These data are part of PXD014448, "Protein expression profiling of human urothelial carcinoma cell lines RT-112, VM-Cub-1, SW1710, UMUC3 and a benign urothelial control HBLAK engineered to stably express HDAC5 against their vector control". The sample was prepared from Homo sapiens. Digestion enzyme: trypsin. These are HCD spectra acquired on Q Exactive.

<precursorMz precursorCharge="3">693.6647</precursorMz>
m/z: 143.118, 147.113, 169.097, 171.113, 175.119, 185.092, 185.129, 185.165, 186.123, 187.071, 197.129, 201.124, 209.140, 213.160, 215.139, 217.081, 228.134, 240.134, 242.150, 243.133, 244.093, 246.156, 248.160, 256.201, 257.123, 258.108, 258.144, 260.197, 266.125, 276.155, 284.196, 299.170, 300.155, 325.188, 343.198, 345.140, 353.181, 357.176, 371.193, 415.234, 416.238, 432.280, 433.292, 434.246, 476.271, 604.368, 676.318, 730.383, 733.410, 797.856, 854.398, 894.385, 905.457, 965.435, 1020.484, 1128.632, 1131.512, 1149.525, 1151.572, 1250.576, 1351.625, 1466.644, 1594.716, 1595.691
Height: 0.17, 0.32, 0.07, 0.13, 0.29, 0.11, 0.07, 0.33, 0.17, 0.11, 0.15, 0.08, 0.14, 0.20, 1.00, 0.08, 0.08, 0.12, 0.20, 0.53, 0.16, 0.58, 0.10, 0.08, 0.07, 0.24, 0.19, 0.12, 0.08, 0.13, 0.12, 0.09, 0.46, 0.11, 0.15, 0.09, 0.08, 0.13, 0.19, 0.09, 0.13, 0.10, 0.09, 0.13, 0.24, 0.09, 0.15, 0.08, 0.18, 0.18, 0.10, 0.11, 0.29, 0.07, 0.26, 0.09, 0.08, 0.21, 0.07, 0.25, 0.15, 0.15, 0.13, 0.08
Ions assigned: 147.113 = y1 | 228.134 = b4^2 | 248.160 = y2 | 299.170 = a3 | 676.318 = y12^2 | 1250.576 = y11 | 1351.625 = y12
Top hit: QTPKSWTPSMQSEQNTTK [0.60]
Neutral mass: 2077.972 Da